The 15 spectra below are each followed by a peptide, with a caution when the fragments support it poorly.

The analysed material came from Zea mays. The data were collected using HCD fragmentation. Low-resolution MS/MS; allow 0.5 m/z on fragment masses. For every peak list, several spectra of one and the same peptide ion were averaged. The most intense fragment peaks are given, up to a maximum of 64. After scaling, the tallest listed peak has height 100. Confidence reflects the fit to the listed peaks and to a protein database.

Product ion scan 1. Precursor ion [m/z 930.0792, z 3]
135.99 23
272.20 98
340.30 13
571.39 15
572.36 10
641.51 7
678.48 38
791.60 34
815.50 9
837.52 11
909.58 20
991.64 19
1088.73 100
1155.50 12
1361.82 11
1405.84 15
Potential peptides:
1) LSPFTDYM[Oxidation]DC[Carbamidomethyl]HDSDPEALAGYLVR | 0.90
Explained intensity: 58%
Cleavages seen: 6 of 23
Labelled peaks: 1088.73 is y(10); 678.48 is y(6); 791.60 is y(7); 135.99 is imm. Y; 909.58 is y(16)++; 991.64 is y(9); 1405.84 is y(13)

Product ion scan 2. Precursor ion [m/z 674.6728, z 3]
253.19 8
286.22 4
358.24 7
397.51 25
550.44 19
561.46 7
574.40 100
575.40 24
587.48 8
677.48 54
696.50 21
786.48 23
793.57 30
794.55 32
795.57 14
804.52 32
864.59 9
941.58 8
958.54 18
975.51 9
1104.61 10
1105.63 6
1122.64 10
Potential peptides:
1) LLDHVVWSNGPETGAAAER | 0.90
Explained intensity: 64%
Cleavages seen: 4 of 18
Labelled peaks: 574.40 is y(6); 677.48 is b(6); 804.52 is y(8); 575.40 is y(6) 13C; 786.48 is y(8)-H2O; 550.44 is a(5); 958.54 is y(10); 1104.61 is b(10)-NH3; 941.58 is y(10)-NH3; 358.24 is y(3)-NH3; 1105.63 is b(10)-NH3 13C; 286.22 is y(2)-H2O

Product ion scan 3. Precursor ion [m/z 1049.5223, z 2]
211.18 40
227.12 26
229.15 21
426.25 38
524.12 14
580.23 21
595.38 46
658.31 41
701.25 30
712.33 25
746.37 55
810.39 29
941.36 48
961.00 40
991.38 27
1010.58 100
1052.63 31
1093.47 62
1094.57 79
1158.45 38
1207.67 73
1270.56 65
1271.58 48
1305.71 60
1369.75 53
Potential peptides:
1) LPSGSDTAVIM[Oxidation]YTSGSTGLPK | 0.90
Explained intensity: 48%
Cleavages seen: 7 of 20
Labelled peaks: 1010.58 is y(10); 1270.56 is y(12); 746.37 is y(8); 1369.75 is y(13); 941.36 is b(10); 1271.58 is y(12) 13C; 658.31 is b(7); 211.18 is b(2); 701.25 is a(8); 810.39 is b(9)-H2O; 227.12 is y(2)-NH3

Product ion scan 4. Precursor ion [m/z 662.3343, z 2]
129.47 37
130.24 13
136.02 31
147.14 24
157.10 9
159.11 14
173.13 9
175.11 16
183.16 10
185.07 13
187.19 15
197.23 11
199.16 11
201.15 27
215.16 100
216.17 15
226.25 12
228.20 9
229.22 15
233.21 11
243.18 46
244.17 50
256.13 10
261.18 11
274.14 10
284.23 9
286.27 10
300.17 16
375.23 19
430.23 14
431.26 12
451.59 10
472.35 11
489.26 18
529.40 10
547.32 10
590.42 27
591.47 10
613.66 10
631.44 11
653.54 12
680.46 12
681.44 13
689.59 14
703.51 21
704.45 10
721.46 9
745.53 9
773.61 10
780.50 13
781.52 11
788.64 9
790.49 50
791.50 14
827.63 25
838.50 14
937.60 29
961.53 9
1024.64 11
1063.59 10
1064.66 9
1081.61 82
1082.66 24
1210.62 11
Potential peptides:
1) LEGSFSLTNMPK | 0.99
Explained intensity: 50%
Cleavages seen: 11 of 11
Labelled peaks: 215.16 is a(2); 1081.61 is y(10); 244.17 is y(2); 790.49 is y(7); 243.18 is b(2); 937.60 is y(8); 590.42 is y(5); 1082.66 is y(10) 13C; 147.14 is y(1); 703.51 is y(6); 375.23 is y(3); 489.26 is y(4); 300.17 is b(3); 791.50 is y(7) 13C; 653.54 is p-H2O++; 1210.62 is y(11); 1024.64 is y(9); 704.45 is y(6) 13C; 1063.59 is y(10)-H2O or b(10)-NH3; 591.47 is y(5) 13C

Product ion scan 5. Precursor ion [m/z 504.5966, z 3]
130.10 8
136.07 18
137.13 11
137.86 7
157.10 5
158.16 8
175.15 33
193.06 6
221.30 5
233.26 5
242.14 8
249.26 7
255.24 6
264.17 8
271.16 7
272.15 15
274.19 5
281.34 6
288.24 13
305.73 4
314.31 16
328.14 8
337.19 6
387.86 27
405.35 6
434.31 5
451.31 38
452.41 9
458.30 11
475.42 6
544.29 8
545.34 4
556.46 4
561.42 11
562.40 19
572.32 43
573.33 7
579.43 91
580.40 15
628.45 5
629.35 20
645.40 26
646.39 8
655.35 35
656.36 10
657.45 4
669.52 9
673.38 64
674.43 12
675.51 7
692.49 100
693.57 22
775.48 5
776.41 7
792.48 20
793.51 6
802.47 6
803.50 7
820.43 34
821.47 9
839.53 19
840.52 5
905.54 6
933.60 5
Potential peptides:
1) RDWNTFLQYLR | 0.99
Explained intensity: 71%
Cleavages seen: 9 of 10
Labelled peaks: 692.49 is y(5); 579.43 is y(4); 673.38 is b(5); 572.32 is b(4); 451.31 is y(3); 655.35 is b(5)-H2O; 820.43 is b(6); 175.15 is y(1); 693.57 is y(5) 13C; 839.53 is y(6); 562.40 is y(4)-NH3; 136.07 is imm. Y; 272.15 is b(2); 580.40 is y(4) 13C; 288.24 is y(2); 674.43 is b(5) 13C; 561.42 is y(4)-H2O; 458.30 is b(3); 656.36 is b(5)-H2O 13C; 821.47 is b(6) 13C; 669.52 is b(10)++ or y(10)-H2O++; 452.41 is y(3) 13C; 544.29 is a(4); 158.16 is y(1)-NH3; 573.33 is b(4) 13C; 802.47 is b(6)-H2O; 337.19 is b(5)++; 255.24 is b(2)-NH3; 840.52 is y(6) 13C; 434.31 is y(3)-NH3; 933.60 is b(7)

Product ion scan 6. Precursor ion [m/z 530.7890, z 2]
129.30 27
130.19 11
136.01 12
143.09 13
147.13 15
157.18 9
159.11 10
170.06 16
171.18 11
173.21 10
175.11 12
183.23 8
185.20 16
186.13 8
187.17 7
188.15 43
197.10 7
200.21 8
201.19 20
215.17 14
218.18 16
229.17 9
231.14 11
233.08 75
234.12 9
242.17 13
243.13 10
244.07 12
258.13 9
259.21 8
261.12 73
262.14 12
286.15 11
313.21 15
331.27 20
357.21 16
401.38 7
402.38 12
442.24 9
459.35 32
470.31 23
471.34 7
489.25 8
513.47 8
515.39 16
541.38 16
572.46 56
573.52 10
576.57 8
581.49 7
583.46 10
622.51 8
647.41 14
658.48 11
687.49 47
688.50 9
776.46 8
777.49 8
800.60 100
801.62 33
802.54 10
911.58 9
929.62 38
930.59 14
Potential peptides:
1) MELDIGALAK | 0.99
Explained intensity: 54%
Cleavages seen: 9 of 9
Labelled peaks: 800.60 is y(8); 233.08 is a(2); 261.12 is b(2); 572.46 is y(6); 687.49 is y(7); 929.62 is y(9); 801.62 is y(8) 13C; 459.35 is y(5); 331.27 is y(3); 201.19 is y(2)-NH3; 218.18 is y(2); 147.13 is y(1); 313.21 is y(3)-H2O; 930.59 is y(9) 13C; 402.38 is y(4); 573.52 is y(6) 13C; 688.50 is y(7) 13C; 911.58 is y(9)-H2O; 489.25 is b(4); 200.21 is y(2)-H2O

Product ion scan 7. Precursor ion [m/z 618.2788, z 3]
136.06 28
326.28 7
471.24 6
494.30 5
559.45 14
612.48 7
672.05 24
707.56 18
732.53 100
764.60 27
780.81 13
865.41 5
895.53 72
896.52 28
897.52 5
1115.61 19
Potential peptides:
1) NPNNAYHM[Oxidation]YC[Carbamidomethyl]GIVQR | 0.90
Explained intensity: 83%
Cleavages seen: 5 of 14
Labelled peaks: 732.53 is y(6); 895.53 is y(7); 896.52 is y(7) 13C; 136.06 is imm. Y; 764.60 is y(12)++; 672.05 is y(10)++; 707.56 is y(11)++; 326.28 is b(3); 612.48 is p-H2O+++; 494.30 is b(5)-NH3

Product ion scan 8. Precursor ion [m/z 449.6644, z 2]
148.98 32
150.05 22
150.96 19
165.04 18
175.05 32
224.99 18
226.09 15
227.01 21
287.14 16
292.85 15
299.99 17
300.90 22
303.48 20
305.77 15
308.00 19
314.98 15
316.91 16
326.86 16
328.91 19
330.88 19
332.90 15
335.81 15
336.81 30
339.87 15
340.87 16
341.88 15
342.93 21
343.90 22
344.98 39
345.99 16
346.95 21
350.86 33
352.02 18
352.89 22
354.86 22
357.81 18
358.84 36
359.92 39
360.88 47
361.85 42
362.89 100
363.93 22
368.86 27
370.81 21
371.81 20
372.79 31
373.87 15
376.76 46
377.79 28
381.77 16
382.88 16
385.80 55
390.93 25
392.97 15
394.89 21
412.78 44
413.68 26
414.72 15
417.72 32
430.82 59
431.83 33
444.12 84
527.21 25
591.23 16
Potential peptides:
1) M[Oxidation]C[Carbamidomethyl]M[Oxidation]PGDR | 0.90
Explained intensity: 9%
Cleavages seen: 3 of 6
Labelled peaks: 444.12 is y(4); 175.05 is y(1); 308.00 is b(2); 591.23 is y(5)

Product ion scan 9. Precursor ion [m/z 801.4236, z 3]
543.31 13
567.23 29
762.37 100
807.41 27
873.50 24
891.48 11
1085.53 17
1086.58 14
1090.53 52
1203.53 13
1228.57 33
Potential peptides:
1) LSLHDPVLPLNIEAQSNDDAIK | 0.60
Labelled peaks: 762.37 is y(7) or b(7); 1090.53 is y(10); 1085.53 is b(10); 1086.58 is b(10) 13C; 1203.53 is y(11); 543.31 is b(10)++ or y(5)-H2O

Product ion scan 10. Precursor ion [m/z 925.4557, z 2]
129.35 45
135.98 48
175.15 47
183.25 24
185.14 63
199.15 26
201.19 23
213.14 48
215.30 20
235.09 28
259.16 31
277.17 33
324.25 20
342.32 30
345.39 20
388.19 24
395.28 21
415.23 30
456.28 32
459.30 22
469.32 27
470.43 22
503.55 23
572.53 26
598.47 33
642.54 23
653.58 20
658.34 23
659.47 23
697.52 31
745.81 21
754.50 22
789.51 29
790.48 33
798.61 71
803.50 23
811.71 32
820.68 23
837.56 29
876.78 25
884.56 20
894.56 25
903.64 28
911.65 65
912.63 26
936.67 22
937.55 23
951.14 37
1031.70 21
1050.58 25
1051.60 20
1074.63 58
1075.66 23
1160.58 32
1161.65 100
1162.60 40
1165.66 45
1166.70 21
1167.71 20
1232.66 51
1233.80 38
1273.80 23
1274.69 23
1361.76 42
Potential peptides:
1) LVEM[Oxidation]EASYLTVEFFR | 0.99
Explained intensity: 47%
Cleavages seen: 12 of 14
Labelled peaks: 1161.65 is y(9); 798.61 is y(6); 911.65 is y(7); 185.14 is a(2); 1074.63 is y(8); 1232.66 is y(10); 213.14 is b(2); 135.98 is imm. Y; 175.15 is y(1); 1361.76 is y(11); 1162.60 is y(9) 13C; 1233.80 is y(10) 13C; 598.47 is y(4); 456.28 is y(7)++; 697.52 is y(5); 342.32 is b(3); 469.32 is y(3); 912.63 is y(7) 13C; 572.53 is y(9)-H2O++; 894.56 is y(7)-NH3; 1075.66 is y(8) 13C; 324.25 is b(3)-H2O

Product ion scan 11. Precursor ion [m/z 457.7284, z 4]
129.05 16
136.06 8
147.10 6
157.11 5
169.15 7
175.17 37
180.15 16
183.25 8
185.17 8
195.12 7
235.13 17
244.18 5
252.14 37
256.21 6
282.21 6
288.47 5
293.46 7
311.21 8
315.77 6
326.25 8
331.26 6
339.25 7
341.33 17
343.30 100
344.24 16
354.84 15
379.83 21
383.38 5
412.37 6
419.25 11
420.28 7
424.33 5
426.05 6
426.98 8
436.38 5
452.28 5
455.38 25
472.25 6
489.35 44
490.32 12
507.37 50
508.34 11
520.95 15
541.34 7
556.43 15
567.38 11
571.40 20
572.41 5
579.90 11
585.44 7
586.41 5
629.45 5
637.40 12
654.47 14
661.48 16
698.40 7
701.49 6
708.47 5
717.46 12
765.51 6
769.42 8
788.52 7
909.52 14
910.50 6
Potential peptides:
1) NHPASPLAMGSGHIDPAR | 0.99
Explained intensity: 54%
Cleavages seen: 11 of 17
Labelled peaks: 343.30 is y(3); 507.37 is b(5); 252.14 is b(2); 175.17 is y(1); 455.38 is y(9)++; 571.40 is y(5); 235.13 is b(2)-NH3; 661.48 is y(13)++; 556.43 is y(11)++; 520.95 is y(10)++; 354.84 is y(6)++; 909.52 is y(9); 717.46 is b(7); 508.34 is b(5) 13C; 426.98 is y(8)++; 326.25 is y(3)-NH3; 788.52 is b(8); 765.51 is y(7); 331.26 is b(3)-H2O; 910.50 is y(9) 13C; 383.38 is y(7)++; 708.47 is y(6); 629.45 is b(13)++; 572.41 is y(5) 13C

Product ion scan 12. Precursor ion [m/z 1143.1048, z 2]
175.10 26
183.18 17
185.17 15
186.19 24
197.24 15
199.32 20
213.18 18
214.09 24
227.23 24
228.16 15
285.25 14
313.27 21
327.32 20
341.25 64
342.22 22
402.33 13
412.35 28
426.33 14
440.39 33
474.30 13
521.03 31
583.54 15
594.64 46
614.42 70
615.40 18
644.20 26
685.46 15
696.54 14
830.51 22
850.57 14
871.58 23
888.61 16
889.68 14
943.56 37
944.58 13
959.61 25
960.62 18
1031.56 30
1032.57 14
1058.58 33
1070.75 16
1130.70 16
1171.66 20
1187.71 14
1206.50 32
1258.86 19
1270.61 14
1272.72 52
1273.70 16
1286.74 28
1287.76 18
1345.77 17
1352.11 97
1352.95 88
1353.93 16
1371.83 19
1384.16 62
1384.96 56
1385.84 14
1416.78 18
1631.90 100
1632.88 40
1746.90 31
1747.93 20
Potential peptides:
1) LLNVVDPYVTIDISEPGGEVR | 0.99
Explained intensity: 42%
Cleavages seen: 13 of 20
Labelled peaks: 1631.90 is y(15); 614.42 is y(6); 341.25 is b(3); 1272.72 is y(12); 1632.88 is y(15) 13C; 943.56 is y(9); 1058.58 is y(10); 440.39 is b(4); 1746.90 is y(16); 521.03 is y(10)-H2O++; 412.35 is a(4); 175.10 is y(1); 227.23 is b(2); 830.51 is y(8); 313.27 is a(3); 199.32 is a(2); 1171.66 is y(11); 1747.93 is y(16) 13C; 1371.83 is y(13); 615.40 is y(6) 13C; 1273.70 is y(12) 13C; 944.58 is y(9) 13C

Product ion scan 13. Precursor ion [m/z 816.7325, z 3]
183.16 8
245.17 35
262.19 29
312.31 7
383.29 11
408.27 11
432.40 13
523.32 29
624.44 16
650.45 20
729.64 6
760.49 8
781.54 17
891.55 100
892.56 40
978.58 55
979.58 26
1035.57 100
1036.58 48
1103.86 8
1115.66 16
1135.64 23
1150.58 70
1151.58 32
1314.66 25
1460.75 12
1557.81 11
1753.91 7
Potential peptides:
1) LQASSHAPVPFYDGPTFLEESR | 0.90
Explained intensity: 81%
Cleavages seen: 10 of 21
Labelled peaks: 891.55 is b(9); 1035.57 is y(9); 1150.58 is y(10); 978.58 is y(8); 1036.58 is y(9) 13C; 892.56 is b(9) 13C; 245.17 is y(2)-NH3; 1151.58 is y(10) 13C; 262.19 is y(2); 979.58 is y(8) 13C; 1135.64 is b(11); 624.44 is b(6); 432.40 is y(7)-H2O++; 1460.75 is y(12); 1557.81 is y(13); 383.29 is b(4)-NH3; 1103.86 is y(20)++; 1753.91 is y(15)

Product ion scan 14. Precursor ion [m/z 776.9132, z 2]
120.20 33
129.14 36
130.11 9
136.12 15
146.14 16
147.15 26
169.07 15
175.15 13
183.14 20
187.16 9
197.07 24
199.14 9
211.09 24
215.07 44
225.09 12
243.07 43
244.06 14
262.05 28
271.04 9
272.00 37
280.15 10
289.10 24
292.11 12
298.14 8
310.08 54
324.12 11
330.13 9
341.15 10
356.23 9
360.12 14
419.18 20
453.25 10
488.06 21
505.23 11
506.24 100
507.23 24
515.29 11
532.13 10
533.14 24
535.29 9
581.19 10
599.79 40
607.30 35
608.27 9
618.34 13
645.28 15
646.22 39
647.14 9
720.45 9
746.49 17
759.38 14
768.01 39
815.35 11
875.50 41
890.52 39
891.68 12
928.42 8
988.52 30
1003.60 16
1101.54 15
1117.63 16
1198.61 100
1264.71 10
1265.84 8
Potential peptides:
1) QC[Carbamidomethyl]FNLLGITPVYK | 0.99
Explained intensity: 51%
Cleavages seen: 9 of 12
Labelled peaks: 506.24 is y(4); 310.08 is y(2); 646.22 is b(5)-NH3; 768.01 is p-H2O++; 890.52 is y(8); 272.00 is b(2)-NH3; 129.14 is y(1)-H2O; 607.30 is y(5); 120.20 is imm. F; 147.15 is y(1); 533.14 is b(4)-NH3; 289.10 is b(2); 507.23 is y(4) 13C; 419.18 is b(3)-NH3; 1003.60 is y(9); 1117.63 is y(10); 136.12 is imm. Y; 645.28 is b(5)-H2O; 759.38 is y(7)-H2O or b(6)-NH3; 891.68 is y(8) 13C; 292.11 is y(2)-H2O; 815.35 is b(7)-H2O; 532.13 is b(4)-H2O; 1264.71 is y(11); 271.04 is b(2)-H2O; 608.27 is y(5) 13C; 647.14 is b(5)-NH3 13C; 720.45 is y(6); 1265.84 is y(11) 13C; 928.42 is b(8)-H2O

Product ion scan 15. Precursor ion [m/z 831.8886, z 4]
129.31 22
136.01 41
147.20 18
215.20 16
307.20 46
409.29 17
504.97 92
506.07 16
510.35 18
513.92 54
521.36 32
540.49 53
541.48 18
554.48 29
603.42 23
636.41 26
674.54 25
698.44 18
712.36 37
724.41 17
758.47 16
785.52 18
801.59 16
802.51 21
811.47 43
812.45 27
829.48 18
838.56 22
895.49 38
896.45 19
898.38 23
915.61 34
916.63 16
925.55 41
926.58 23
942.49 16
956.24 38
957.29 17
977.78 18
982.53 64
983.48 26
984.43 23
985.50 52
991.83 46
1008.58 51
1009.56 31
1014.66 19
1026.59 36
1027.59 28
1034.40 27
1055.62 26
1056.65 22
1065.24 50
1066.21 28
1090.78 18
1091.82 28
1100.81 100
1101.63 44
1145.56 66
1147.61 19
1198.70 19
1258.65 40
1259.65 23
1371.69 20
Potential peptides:
1) LSAHTSDVNTVAFADETGHLIYSGSDDTLC[Carbamidomethyl]K | 0.99
Explained intensity: 62%
Cleavages seen: 21 of 30
Labelled peaks: 1100.81 is y(20)++; 1145.56 is y(10); 982.53 is y(9); 513.92 is b(10)++; 1008.58 is b(10)-H2O; 1065.24 is y(19)++; 991.83 is y(18)++; 307.20 is y(2); 811.47 is b(8); 136.01 is imm. Y; 925.55 is b(9); 1258.65 is y(11); 895.49 is y(8); 956.24 is y(17)++; 712.36 is b(7); 1026.59 is b(10); 521.36 is y(4); 1009.56 is b(10)-H2O 13C; 1091.82 is y(20)-H2O++; 1027.59 is b(10) 13C; 812.45 is b(8) 13C; 1034.40 is b(20)++; 983.48 is y(9) 13C; 636.41 is y(5); 1259.65 is y(11) 13C; 898.38 is y(16)++; 926.58 is b(9) 13C; 838.56 is y(7); 1371.69 is y(12); 896.45 is y(8) 13C; 977.78 is b(19)++; 1090.78 is b(21)++; 147.20 is y(1); 510.35 is b(5); 409.29 is b(4)